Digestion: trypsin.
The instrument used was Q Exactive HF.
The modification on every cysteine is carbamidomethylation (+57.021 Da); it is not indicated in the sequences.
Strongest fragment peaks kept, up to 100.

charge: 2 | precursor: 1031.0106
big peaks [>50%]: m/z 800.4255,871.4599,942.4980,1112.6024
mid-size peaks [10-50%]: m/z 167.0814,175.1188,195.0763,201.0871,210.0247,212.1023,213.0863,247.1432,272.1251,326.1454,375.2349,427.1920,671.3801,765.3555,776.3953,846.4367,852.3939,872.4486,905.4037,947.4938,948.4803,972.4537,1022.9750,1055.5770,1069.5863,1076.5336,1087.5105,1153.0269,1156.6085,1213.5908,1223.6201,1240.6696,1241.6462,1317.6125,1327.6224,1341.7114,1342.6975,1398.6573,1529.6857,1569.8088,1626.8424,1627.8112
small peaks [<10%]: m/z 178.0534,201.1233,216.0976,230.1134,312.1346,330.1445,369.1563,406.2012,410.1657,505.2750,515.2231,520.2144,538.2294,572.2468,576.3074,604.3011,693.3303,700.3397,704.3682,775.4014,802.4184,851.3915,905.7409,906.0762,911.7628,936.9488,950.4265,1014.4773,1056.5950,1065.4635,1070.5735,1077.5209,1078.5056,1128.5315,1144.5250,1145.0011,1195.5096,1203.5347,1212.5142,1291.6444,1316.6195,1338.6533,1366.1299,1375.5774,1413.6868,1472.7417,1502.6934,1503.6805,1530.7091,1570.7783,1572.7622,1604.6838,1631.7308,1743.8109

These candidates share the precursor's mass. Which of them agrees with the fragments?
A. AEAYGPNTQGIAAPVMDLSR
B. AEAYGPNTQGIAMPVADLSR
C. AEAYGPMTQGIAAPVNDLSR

Option: C; peptide: AEAYGPMTQGIAAPVNDLSR.

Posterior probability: 99%
Matched peaks: y1 at 175.1188, y3 at 375.2349, y5 at 604.3011, y7 at 800.4255, y8 at 871.4599, y9 at 942.4980, y10 at 1055.5770, y11 at 1112.6024, y12 at 1240.6696, y13 at 1341.7114, y14 at 1472.7417, y15 at 1569.8088, y16 at 1626.8424, b2 at 201.0871, b3 at 272.1251, y12-NH3 at 1223.6201, y15-H2O++ at 776.3953, int. LS at 201.1233, int. TQ-H2O at 212.1023, int. TQ at 230.1134